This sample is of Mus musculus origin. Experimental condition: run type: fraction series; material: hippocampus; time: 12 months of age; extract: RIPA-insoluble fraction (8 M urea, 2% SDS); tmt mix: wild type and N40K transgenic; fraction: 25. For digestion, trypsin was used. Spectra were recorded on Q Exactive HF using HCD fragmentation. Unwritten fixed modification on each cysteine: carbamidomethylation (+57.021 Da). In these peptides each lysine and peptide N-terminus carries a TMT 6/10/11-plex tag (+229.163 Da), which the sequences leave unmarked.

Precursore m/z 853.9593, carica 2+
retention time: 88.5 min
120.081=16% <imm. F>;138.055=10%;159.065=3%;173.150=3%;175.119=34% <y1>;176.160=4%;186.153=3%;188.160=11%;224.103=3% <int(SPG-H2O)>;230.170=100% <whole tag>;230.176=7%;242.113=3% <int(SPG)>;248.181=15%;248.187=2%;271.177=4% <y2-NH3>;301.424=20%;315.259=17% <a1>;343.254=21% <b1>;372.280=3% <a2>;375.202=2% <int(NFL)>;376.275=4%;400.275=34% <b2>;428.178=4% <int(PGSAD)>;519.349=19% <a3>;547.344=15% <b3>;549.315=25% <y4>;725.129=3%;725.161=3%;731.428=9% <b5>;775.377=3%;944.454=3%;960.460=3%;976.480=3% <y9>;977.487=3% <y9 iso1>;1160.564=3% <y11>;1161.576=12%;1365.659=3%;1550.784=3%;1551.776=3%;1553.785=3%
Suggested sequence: LGFPSPGSADNFLR (0.80)
Observed mass: 1705.904 Da